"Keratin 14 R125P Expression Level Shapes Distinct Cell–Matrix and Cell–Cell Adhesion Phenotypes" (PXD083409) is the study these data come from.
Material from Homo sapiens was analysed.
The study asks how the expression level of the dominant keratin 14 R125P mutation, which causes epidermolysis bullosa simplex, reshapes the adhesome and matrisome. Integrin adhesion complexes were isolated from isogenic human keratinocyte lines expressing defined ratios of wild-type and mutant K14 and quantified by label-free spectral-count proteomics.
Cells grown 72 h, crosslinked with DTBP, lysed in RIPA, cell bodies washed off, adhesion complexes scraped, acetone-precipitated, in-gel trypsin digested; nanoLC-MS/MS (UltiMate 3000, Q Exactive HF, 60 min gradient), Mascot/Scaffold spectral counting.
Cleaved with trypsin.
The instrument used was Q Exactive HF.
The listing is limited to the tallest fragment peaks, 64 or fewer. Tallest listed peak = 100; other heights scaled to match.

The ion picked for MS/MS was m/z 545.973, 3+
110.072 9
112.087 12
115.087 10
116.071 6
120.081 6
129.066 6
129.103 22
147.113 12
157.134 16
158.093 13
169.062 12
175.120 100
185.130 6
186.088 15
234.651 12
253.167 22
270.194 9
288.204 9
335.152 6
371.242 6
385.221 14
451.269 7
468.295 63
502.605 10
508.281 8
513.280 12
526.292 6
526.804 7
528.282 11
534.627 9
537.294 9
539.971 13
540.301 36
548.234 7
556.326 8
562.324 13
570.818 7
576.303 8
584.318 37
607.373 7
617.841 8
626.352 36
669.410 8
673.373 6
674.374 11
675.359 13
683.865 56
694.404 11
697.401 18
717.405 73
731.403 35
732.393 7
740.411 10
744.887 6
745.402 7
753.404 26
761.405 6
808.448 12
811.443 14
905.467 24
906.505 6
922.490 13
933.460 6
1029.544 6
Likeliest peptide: IRDQALNNSRPPVR
Posterior probability: 99%
Chemical formula: C68H118N26O21
Calculated monoisotopic mass: 1634.8965 Da
Explained intensity: 65%
Backbone bonds with an ion: 10 of 13
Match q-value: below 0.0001
Organism: Homo sapiens
Observed mass: 1634.897 Da
Matched peaks: y1 175.120, y3 371.242, y4 468.295, y4²⁺ 234.651, y9²⁺ 526.804, y10²⁺ 562.324, y11²⁺ 626.352, y12²⁺ 683.865, y13³⁺ 508.281, b2 270.194, b3 385.221, b4 513.280, b5 584.318, b6 697.401, b7 811.443, b13²⁺ 731.403, y1-NH3 158.093, y4-NH3 451.269, y5-NH3 607.373, y6-NH3 694.404, y7-NH3 808.448, y8-NH3 922.490, y11-NH3²⁺ 617.841, y13-NH3²⁺ 753.404, b2-NH3 253.167, b10-NH3²⁺ 576.303, a5 556.326, a6 669.410, parent-H2O³⁺ 539.971, parent-NH3³⁺ 540.301, internal-AL-CO 157.134, internal-AL 185.130, R-NH3 immonium 112.087